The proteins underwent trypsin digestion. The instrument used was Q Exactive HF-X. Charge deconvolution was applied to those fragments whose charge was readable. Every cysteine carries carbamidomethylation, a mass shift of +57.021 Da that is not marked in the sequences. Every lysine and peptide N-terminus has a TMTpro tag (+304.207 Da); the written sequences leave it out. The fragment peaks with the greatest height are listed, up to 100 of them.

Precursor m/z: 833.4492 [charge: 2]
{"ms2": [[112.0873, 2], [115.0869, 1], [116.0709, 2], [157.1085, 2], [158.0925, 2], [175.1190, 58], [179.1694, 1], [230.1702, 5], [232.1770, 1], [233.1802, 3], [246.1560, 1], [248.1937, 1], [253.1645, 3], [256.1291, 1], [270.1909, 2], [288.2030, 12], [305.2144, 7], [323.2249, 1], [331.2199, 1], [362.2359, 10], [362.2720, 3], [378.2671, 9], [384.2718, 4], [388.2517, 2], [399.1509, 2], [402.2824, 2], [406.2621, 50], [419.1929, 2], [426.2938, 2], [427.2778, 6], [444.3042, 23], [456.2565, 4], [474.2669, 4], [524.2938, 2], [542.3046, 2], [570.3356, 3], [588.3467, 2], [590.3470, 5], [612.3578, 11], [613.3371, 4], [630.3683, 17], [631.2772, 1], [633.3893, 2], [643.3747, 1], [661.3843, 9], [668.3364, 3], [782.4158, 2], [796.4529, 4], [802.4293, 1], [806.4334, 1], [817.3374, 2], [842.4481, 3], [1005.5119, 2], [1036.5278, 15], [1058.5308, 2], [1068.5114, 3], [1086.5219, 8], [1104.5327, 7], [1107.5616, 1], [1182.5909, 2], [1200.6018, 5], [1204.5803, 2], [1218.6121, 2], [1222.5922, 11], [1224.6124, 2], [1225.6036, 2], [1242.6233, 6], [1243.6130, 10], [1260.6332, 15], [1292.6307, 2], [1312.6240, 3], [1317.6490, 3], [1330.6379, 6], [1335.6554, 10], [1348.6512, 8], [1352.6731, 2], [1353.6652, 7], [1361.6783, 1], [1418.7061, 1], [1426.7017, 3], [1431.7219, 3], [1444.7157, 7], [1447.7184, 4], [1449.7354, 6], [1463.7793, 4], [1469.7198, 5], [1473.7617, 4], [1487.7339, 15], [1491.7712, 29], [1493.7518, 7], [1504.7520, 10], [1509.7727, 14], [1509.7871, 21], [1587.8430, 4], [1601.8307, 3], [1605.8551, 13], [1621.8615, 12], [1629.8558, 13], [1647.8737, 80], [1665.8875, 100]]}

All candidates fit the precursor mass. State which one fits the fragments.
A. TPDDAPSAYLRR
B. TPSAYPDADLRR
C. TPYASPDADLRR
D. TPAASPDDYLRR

B, peptide TPSAYPDADLRR. Matched b and y ions stand at 8 for A, 14 for B, 12 for C and 8 for D.

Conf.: confident
Marked peaks:
112.0873	immonium R-NH3
157.1085	y1-H2O
158.0925	y1-NH3
175.1190	y1
256.1291	internal-PSA
305.2144	whole tag
331.2199	y2
378.2671	a1
399.1509	internal-PDAD
406.2621	b1
419.1929	internal-PSAY
426.2938	y3-H2O
427.2778	y3-NH3
444.3042	y3
456.2565	internal-ADLR
542.3046	y4-NH3
590.3470	b3
612.3578	y5-H2O
613.3371	y5-NH3
630.3683	y5
633.3893	a4
643.3747	b4-H2O
661.3843	b4
668.3364	internal-PDADLR
806.4334	b5-H2O
842.4481	y7
1005.5119	y8
1036.5278	b7
1058.5308	y9-H2O
1107.5616	b8
1204.5803	b9-H2O
1222.5922	b9
1242.6233	y11-H2O
1243.6130	y11-NH3
1260.6332	y11
1463.7793	a11
1473.7617	b11-H2O
1491.7712	b11
1665.8875	precursor